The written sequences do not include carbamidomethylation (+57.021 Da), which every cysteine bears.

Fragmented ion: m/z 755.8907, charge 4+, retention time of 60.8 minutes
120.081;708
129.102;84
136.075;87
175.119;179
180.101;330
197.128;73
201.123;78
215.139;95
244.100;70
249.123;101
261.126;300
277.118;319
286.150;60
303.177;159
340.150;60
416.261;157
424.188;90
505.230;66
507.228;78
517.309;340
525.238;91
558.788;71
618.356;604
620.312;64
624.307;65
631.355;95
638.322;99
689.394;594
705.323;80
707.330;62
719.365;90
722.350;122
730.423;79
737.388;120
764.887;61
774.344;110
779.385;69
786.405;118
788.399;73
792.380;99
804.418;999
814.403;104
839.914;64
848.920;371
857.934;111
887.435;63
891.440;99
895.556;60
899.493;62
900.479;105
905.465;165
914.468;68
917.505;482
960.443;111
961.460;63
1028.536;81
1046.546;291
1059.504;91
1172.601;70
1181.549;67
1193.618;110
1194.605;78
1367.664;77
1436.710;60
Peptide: IM(ox)YTLVSVPHGNDIASLFELDATTLQR - confident, 99%
Mods: oxidation on M2 | Chemical formula: C134H214N34O43S | Theoretical neutral mass: 3019.5325 Da | Protein match: Inositol 1,4,5-trisphosphate-gated calcium channel ITPR2 (ITPR2, Q14571) | Protein positions: 350-376 | Observed mass: 3019.534 Da | Residues the ladder does not order: I1-M2, S7-D13, I14-A15
Peak labels: 175.119 -> y1 | 303.177 -> y2 | 416.261 -> y3 | 517.309 -> y4 | 618.356 -> y5 | 689.394 -> y6 | 804.418 -> y7 | 917.505 -> y8 | 1046.546 -> y9 | 1193.618 -> y10 | 261.126 -> b2 | 424.188 -> b3 | 525.238 -> b4 | 638.322 -> b5 | 737.388 -> b6 | 722.350 -> b13(2+) | 814.403 -> b15(2+) | 857.934 -> b16(2+) | 914.468 -> b17(2+) | 286.150 -> y2-NH3 | 786.405 -> y7-H2O | 899.493 -> y8-H2O | 900.479 -> y8-NH3 | 1028.536 -> y9-H2O | 197.128 -> b2-CH4SO | 507.228 -> b4-H2O | 620.312 -> b5-H2O | 848.920 -> b16-H2O(2+) | 201.123 -> int SL | 215.139 -> int TL | 249.123 -> int FE-CO | 277.118 -> int FE | 505.230 -> int FELD | 120.081 -> Imm-F | 136.075 -> Imm-Y

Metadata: Organism(s): Homo sapiens. The protein sample was treated with trypsin for digestion. Fragmentation mode: HCD.